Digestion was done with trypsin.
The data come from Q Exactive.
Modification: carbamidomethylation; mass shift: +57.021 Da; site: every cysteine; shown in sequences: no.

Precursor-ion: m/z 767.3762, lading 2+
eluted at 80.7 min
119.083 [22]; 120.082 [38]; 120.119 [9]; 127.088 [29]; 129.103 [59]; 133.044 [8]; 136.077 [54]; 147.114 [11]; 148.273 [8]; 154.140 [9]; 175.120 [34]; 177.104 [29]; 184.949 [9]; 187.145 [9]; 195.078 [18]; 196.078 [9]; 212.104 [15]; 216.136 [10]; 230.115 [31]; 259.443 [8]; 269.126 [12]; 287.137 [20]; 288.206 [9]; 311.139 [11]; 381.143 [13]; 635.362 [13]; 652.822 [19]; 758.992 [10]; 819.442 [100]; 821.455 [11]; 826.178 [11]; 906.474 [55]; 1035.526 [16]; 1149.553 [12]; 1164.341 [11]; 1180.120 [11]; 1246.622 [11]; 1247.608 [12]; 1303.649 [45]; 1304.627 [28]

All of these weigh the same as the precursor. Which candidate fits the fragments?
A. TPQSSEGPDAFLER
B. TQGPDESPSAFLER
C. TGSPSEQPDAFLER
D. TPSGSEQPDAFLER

Option B. Count of matched b and y ions: 2 for A, 10 for B, 2 for C and 2 for D.

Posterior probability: 90%
Assigned peaks: immonium F = 120.082; y1 = 175.120; b2-H2O = 212.104; b2 = 230.115; b3-H2O = 269.126; b3 = 287.137; y5 = 635.362; y12^2 = 652.822; y7 = 819.442; y8 = 906.474; y9 = 1035.526; y11 = 1247.608; y12 = 1304.627